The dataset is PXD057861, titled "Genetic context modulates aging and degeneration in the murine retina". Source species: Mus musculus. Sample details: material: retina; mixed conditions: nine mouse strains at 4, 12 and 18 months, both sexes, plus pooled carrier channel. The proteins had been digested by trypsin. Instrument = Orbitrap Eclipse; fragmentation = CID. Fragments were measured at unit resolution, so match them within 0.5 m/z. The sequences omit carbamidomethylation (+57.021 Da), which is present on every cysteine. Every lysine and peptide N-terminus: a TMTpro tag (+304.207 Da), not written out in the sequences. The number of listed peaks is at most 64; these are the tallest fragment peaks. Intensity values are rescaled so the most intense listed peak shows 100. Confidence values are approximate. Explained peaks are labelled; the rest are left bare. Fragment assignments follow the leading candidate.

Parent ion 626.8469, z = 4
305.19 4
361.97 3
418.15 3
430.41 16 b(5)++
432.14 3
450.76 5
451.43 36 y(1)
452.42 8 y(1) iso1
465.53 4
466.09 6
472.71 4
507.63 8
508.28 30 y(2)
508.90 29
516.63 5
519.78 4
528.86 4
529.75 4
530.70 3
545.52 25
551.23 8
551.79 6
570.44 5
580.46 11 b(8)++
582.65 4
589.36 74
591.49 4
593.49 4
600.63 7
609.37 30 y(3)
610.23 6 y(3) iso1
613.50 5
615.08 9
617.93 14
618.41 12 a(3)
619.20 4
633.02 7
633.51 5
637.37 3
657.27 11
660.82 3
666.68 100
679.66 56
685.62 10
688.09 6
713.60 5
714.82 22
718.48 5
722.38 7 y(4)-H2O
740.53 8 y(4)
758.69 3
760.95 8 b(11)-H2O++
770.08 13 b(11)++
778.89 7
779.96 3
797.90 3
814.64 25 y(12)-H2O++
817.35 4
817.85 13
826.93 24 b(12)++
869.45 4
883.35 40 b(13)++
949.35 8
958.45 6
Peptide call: HGFNVAQTMFTLLMTGK
Assignment confidence: 0.99
Mass error: +0.3 ppm
Matched intensity: 33%
Bond coverage: 8 of 16
Protein match: Rod cGMP-specific 3',5'-cyclic phosphodiesterase subunit beta (Pde6b, P23440)
Observed mass: 2503.358 Da
Residues whose order the peaks leave open: H1-V5, A6-T8, M9-T11